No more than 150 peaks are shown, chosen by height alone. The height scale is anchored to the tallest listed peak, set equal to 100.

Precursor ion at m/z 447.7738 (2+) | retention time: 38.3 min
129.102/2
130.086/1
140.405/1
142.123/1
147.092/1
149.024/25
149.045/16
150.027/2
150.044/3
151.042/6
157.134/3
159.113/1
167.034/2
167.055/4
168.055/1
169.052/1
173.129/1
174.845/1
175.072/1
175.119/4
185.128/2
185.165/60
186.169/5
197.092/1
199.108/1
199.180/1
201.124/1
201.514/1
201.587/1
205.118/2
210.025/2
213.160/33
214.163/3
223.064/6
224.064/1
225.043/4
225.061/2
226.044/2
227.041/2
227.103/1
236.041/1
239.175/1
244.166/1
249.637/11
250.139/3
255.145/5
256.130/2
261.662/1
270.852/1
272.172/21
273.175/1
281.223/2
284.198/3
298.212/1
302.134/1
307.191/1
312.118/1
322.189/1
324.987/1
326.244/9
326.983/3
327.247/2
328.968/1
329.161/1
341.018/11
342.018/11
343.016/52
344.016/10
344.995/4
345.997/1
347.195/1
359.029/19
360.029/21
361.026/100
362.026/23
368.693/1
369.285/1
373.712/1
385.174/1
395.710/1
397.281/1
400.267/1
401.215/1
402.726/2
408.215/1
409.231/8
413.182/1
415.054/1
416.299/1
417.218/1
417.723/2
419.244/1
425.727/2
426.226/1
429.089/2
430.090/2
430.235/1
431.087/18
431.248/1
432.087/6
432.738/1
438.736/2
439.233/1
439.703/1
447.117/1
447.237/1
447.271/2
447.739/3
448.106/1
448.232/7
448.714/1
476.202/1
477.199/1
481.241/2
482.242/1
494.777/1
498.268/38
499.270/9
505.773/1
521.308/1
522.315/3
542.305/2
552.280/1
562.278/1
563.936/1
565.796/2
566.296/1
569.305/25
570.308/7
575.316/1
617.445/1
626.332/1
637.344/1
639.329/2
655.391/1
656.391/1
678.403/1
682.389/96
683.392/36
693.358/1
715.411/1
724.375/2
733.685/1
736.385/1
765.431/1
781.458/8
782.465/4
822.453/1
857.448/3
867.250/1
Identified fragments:
* 175.12 = y1
* 272.17 = y2
* 401.22 = y3
* 498.27 = y4
* 249.64 = y4^2
* 569.31 = y5
* 682.39 = y6
* 781.46 = y7
* 213.16 = b2
* 326.24 = b3
* 397.28 = b4
* 255.15 = y2-NH3
* 481.24 = y4-NH3
* 552.28 = y5-NH3
* 185.17 = a2
* 369.29 = a4
* 157.13 = internal LA-CO
* 185.13 = internal LA
* 199.11 = internal PE-CO
* 227.10 = internal PE
* 284.20 = internal VLA
* 186.17 = a2 iso1
* 214.16 = b2 iso1
* 250.14 = y4^2 iso1
* 273.18 = y2 iso1
* 327.25 = b3 iso1
* 482.24 = y4-NH3 iso1
* 499.27 = y4 iso1
* 570.31 = y5 iso1
* 683.39 = y6 iso1
* 782.47 = y7 iso1
Possible peptides:
* IVLAPEPR	99%
Modified residues: none; Intensity explained: 46%; Backbone bonds with an ion: 7 of 7; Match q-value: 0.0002; Protein match: Quinolinate synthase (nadA, Q3ZW59); Residues: 76-83; Taxon: Dehalococcoides mccartyi; Precursor neutral mass: 893.533 Da; Stretches of unproven order: none

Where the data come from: The sample material stems from Dehalococcoides mccartyi CBDB1. Sample details: strain: CBDB1; material: cells; medium: carbonate-buffered synthetic medium with acetate, hydrogen and 1,2,3-trichlorobenzene. Proteins were proteolysed with trypsin.